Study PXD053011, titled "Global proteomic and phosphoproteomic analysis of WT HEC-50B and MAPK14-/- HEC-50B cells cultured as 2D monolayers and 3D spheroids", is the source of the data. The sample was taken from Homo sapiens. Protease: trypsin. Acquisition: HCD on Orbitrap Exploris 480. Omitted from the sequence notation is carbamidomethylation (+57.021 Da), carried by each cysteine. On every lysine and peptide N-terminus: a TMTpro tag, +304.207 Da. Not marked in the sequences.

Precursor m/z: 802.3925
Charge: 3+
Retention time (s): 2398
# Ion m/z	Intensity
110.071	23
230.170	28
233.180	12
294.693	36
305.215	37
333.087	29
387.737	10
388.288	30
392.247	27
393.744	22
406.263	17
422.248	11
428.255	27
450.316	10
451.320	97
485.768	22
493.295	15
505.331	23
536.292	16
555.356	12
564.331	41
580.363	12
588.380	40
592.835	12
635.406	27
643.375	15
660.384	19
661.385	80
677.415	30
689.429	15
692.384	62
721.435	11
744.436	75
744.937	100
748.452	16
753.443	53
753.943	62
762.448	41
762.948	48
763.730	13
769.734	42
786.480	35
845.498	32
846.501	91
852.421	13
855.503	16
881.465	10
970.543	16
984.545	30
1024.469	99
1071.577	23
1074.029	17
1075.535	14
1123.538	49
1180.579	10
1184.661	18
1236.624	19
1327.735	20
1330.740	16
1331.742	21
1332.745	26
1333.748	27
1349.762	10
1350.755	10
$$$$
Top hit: TSAQCGDVITDS(+79.97)PTHK
Conf.: 0.99
Modifications: phosphorylation on S12
Molecular formula: C85[13C]14H164N23[15N]4O37PS
Share of listed intensity explained: 43%
Bonds covered: 12 of 15
Residues the ladder does not order: G6-D7, T10-S12
Fragment annotation: 1024.47 b7 | 451.32 y1 | 692.38 b4 | 1123.54 b8 | 769.73 prec-H3PO4³⁺ | 564.33 b3 | 588.38 y2 | 305.22 cleaved tag | 294.69 y2²⁺ | 786.48 y4 | 333.09 int. CGD | 428.26 y5-H3PO4²⁺ | 1071.58 y7-H3PO4 | 110.07 imm(H) | 393.74 y4²⁺ | 485.77 y6-H3PO4²⁺ | 1236.62 b9 | 1184.66 y8-H3PO4 | 406.26 b1 | 536.29 y7-H3PO4²⁺ | 855.50 y5-H3PO4 | 493.30 b2 | 689.43 y3 | 852.42 b5 | 592.84 y8-H3PO4²⁺